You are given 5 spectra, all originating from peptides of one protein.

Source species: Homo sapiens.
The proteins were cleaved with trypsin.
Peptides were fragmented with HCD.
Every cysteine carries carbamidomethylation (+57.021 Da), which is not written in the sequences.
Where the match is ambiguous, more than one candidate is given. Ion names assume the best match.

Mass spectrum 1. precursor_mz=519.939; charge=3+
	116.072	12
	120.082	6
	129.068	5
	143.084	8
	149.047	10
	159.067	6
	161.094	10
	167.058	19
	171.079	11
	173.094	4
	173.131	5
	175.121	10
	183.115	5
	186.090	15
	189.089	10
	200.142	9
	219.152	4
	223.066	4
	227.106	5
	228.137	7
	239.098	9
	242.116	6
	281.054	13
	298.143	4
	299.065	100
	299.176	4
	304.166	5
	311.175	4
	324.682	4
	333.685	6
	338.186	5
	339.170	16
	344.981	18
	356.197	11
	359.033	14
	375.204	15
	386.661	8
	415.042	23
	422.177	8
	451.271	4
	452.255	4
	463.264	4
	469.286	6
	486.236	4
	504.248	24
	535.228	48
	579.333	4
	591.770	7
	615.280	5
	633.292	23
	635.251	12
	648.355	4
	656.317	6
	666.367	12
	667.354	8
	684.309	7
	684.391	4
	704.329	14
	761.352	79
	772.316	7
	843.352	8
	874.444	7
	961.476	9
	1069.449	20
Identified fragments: y1+ 175.121 | a2+ 200.142 | b2+ 228.137 | y2+ 304.166 | b3-H2O+ 338.186 | b3-NH3+ 339.170 | b3+ 356.197 | y3+ 375.204 | b4-H2O+ 451.271 | b4-NH3+ 452.255 | b4+ 469.286 | y4-H2O+ 486.236 | y4+ 504.248 | b5-H2O+ 579.333 | y5-H2O+ 615.280 | y5+ 633.292 | b6-H2O+ 666.367 | b6-NH3+ 667.354 | y6+ 704.329 | y7+ 761.352 | y8+ 874.444 | y9+ 961.476
Possible peptides:
- QVQLQSLGAEEAER: high

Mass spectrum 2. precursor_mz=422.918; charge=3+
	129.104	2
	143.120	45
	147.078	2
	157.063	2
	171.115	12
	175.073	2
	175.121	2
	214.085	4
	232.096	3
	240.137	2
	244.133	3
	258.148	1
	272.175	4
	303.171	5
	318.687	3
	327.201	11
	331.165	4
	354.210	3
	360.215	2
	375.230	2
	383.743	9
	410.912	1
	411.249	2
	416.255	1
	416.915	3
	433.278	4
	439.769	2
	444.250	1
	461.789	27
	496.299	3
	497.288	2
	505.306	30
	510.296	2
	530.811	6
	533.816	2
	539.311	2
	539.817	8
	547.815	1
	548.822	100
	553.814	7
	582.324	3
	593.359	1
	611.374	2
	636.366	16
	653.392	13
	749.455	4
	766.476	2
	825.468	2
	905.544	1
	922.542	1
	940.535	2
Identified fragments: a2+ 143.120 | int. SS-CO 147.078 | int. SS-H2O 157.063 | b2+ 171.115 | int. SS 175.073 | y1+ 175.121 | int. SSG-H2O 214.085 | int. SSG 232.096 | b3-H2O+ 240.137 | int. SGV 244.133 | b3+ 258.148 | y2+ 272.175 | y5-NH3++ 318.687 | y5++ 327.201 | int. SSGV 331.165 | y6-NH3++ 375.230 | y6++ 383.743 | y3-NH3+ 411.249 | prec-H2O+++ 416.915 | y7++ 433.278 | y8++ 461.789 | y9-H2O++ 496.299 | y9++ 505.306 | y4-NH3+ 539.311 | y10-H2O++ 539.817 | y10++ 548.822 | y5-NH3+ 636.366 | y5+ 653.392 | y6-NH3+ 749.455 | y6+ 766.476 | y8-NH3+ 905.544
Possible peptides:
- GLSSGVLPQRPR: high

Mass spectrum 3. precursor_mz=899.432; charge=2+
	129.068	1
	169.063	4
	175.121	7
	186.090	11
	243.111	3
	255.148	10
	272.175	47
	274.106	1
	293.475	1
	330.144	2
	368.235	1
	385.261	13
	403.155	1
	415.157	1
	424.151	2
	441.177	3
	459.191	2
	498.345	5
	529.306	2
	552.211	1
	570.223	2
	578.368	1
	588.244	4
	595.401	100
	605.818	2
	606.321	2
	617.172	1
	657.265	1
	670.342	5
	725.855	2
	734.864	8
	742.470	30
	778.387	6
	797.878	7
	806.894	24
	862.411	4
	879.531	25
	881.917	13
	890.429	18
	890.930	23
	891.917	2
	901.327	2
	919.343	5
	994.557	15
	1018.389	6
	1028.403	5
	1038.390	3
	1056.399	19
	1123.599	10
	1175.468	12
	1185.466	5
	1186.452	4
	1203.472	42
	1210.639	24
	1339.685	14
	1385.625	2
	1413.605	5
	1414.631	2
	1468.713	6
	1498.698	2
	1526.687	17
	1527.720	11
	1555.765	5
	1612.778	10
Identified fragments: b2-NH3+ 169.063 | y1+ 175.121 | b2+ 186.090 | b3+ 243.111 | y2-NH3+ 255.148 | y2+ 272.175 | int. GSE 274.106 | b4+ 330.144 | y3-NH3+ 368.235 | y3+ 385.261 | b5-H2O+ 441.177 | b5+ 459.191 | y4+ 498.345 | b6-H2O+ 570.223 | y5-NH3+ 578.368 | y5+ 595.401 | y10++ 605.818 | y10++ M+1 606.321 | b7-H2O+ 657.265 | y11++ 670.342 | y12-H2O++ 725.855 | y12++ 734.864 | y6+ 742.470 | y13++ 778.387 | y14-H2O++ 797.878 | y14++ 806.894 | y15-NH3++ 862.411 | y7+ 879.531 | prec-H2O++ 890.429 | prec-NH3++ 890.930 | b9-H2O+ 901.327 | b9+ 919.343 | y8+ 994.557 | a10+ 1028.403 | b10-H2O+ 1038.390 | b10+ 1056.399 | y9+ 1123.599 | a11+ 1175.468 | b11-H2O+ 1185.466 | b11-NH3+ 1186.452 | b11+ 1203.472 | y10+ 1210.639 | y11+ 1339.685 | b13+ 1413.605 | y12+ 1468.713 | a14+ 1498.698 | b14+ 1526.687 | y13+ 1555.765 | y14+ 1612.778
Possible peptides:
- GQGSEESEDHFPLLPR: high

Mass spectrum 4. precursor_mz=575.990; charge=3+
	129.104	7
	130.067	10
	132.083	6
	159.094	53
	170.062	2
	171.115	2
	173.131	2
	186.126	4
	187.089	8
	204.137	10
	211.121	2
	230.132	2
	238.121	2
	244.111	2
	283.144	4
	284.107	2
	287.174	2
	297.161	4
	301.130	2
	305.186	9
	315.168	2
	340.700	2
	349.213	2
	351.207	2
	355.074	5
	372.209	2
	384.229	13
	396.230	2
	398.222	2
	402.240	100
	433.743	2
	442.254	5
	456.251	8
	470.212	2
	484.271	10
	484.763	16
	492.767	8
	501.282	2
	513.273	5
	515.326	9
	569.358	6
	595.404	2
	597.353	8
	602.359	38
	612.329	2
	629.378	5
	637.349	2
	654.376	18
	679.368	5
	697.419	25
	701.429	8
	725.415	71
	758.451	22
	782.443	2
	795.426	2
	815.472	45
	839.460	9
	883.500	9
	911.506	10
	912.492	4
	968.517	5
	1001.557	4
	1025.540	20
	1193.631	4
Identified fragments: y1-H2O+ 129.104 | W immonium 159.094 | int. LG 171.115 | y2-H2O+ 186.126 | y2+ 204.137 | b2-NH3+ 211.121 | int. WG 244.111 | y3-H2O+ 287.174 | y3+ 305.186 | y4-H2O+ 384.229 | y4+ 402.240 | b8++ 456.251 | b4+ 484.271 | b9++ 484.763 | y10-NH3++ 492.767 | y10++ 501.282 | b10++ 513.273 | y5+ 515.326 | a5+ 569.358 | b5+ 597.353 | y6+ 602.359 | b6-NH3+ 637.349 | b6+ 654.376 | a7+ 697.419 | y7+ 701.429 | b7+ 725.415 | y8+ 758.451 | y9+ 815.472 | b9+ 968.517 | y10+ 1001.557 | b10+ 1025.540 | b12-H2O+ 1193.631
Possible peptides:
- ARQQLGAWGGVSIPTGK: high

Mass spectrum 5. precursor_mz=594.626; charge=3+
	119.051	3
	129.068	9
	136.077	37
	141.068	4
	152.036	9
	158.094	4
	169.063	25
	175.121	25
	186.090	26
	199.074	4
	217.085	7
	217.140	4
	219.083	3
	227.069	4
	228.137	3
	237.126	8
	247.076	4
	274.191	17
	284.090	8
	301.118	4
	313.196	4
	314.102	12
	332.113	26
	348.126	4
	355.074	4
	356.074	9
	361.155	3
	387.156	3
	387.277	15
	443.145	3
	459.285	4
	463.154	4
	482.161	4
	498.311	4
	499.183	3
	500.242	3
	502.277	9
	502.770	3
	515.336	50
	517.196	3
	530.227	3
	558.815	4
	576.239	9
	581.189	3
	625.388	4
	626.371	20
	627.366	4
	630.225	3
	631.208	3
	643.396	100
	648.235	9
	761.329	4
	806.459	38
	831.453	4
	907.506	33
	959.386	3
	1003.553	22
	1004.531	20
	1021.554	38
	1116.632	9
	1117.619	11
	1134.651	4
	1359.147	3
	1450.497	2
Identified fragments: Y immonium 136.077 | a2+ 158.094 | b2-NH3+ 169.063 | y1+ 175.121 | b2+ 186.090 | int. DT-H2O 199.074 | int. DT 217.085 | int. DM-CO 219.083 | int. LN 228.137 | int. DM 247.076 | y2+ 274.191 | b3-NH3+ 284.090 | b3+ 301.118 | int. DTD-H2O 314.102 | int. DTD 332.113 | int. TDM 348.126 | y3+ 387.277 | int. DTDM 463.154 | y4-NH3+ 498.311 | b5-H2O+ 499.183 | y8-H2O++ 502.277 | y8-NH3++ 502.770 | y4+ 515.336 | b5+ 517.196 | y9-H2O++ 558.815 | y5-NH3+ 626.371 | b6-H2O+ 630.225 | b6-NH3+ 631.208 | y5+ 643.396 | b6+ 648.235 | b7+ 761.329 | y6+ 806.459 | y7+ 907.506 | b9-NH3+ 959.386 | y8-H2O+ 1003.553 | y8-NH3+ 1004.531 | y8+ 1021.554 | y9-H2O+ 1116.632 | y9-NH3+ 1117.619 | y9+ 1134.651
Possible peptides:
- GQDTDMLNTYQQLVR: high

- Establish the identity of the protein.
  Testis-specific protein 10-interacting protein (TSGA10IP, Q3SY00).

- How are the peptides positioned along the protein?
  GQDTDMLNTYQQLVR (2-16), GQGSEESEDHFPLLPR (87-102), ARQQLGAWGGVSIPTGK (171-187), QVQLQSLGAEEAER (214-227), GLSSGVLPQRPR (228-239).

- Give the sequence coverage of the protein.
  They cover 74 of 556 residues (13%).